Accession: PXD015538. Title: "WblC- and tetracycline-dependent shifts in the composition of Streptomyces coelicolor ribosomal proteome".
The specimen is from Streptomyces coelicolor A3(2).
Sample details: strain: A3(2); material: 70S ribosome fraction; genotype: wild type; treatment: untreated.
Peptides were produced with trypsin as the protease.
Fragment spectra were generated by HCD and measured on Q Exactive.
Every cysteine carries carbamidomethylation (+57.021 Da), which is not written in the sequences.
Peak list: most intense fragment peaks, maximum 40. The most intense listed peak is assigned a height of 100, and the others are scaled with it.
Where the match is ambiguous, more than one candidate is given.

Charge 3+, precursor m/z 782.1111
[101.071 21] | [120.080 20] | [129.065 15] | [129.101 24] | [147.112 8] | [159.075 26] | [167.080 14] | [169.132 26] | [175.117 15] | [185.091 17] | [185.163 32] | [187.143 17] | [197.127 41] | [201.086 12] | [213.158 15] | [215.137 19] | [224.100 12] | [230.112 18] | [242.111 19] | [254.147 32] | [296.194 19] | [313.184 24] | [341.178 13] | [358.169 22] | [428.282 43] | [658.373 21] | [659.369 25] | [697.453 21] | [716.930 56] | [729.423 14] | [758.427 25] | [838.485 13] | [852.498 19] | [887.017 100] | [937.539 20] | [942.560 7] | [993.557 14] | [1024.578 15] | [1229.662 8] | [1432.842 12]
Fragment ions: 175.117: y1 +R | 852.498: y7 | 1024.578: y9 +TA | 1432.842: y13 | 716.930: y13 2+ | 838.485: y16 2+ +SGV | 887.017: y17 2+ +P | 937.539: y18 2+ +T | 215.137: b2 +IT | 197.127: b2-H2O | 254.147: b3-H2O | 187.143: a2 | 129.065: internal-GA | 159.075: internal-TG | 167.080: internal-PS-H2O | 185.091: internal-PS | 185.163: internal-VI-CO | 213.158: internal-VI | 224.100: internal-PSG-H2O | 230.112: internal-QT | 242.111: internal-PSG | 296.194: internal-VPV | 341.178: internal-PSGV | 358.169: internal-TGAQ | 101.071: imm(Q)
Putative IDs:
1) ITGAQTPSGVPVVITAPVVERPR, 90%
Error: -6.8 ppm
Matched intensity: 67%
Bond coverage: 8 of 22
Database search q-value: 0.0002
Source protein: DEAD-box RNA helicase (SCO3732, Q9L0X2)
Species: Streptomyces coelicolor
Measured neutral mass: 2343.311 Da
Order not fixed by the main ion series: I1-T2, G3-Q5, S8-V10, P11-I14, T15-A16, P17-P22